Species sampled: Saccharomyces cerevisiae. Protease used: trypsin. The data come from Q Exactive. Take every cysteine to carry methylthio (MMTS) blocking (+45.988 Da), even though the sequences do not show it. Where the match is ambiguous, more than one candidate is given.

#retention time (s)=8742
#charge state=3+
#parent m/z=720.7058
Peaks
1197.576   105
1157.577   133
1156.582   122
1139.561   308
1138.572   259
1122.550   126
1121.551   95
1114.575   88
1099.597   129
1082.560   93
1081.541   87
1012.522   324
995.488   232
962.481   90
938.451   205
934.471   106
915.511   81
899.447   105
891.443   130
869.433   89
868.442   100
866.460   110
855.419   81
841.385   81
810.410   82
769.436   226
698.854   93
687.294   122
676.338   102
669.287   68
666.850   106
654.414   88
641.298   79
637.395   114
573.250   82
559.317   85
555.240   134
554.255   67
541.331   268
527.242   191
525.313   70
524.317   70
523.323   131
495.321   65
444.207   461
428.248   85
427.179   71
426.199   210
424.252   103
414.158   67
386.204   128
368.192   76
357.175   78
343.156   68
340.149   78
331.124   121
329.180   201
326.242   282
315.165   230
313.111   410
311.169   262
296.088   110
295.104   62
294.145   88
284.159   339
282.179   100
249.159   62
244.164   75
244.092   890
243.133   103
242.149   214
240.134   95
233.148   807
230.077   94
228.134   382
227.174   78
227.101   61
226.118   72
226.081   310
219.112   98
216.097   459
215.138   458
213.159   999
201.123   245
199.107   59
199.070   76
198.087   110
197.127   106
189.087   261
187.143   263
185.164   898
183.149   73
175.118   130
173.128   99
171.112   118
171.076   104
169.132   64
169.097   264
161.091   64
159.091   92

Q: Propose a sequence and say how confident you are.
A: VLINTLDNESGLQSINESTL
Match probability: 99%

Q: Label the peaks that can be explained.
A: 233.148 (y2), 676.338 (y6), 891.443 (y8), 213.159 (b2), 326.242 (b3), 541.331 (b5), 654.414 (b6), 769.436 (b7), 1012.522 (b9), 1156.582 (b11), 215.138 (y2-H2O), 523.323 (b5-H2O), 637.395 (b6-NH3), 866.460 (b8-NH3), 995.488 (b9-NH3), 1081.541 (b10-H2O), 1138.572 (b11-H2O), 1139.561 (b11-NH3), 185.164 (a2), 311.169 (internal-INT-H2O), 313.111 (internal-NES-H2O), 315.165 (internal-SIN), 329.180 (internal-INT), 331.124 (internal-NES), 343.156 (internal-LDN), 357.175 (internal-INE), 386.204 (internal-SGLQ), 444.207 (internal-NTLD), 1157.577 (b11+i)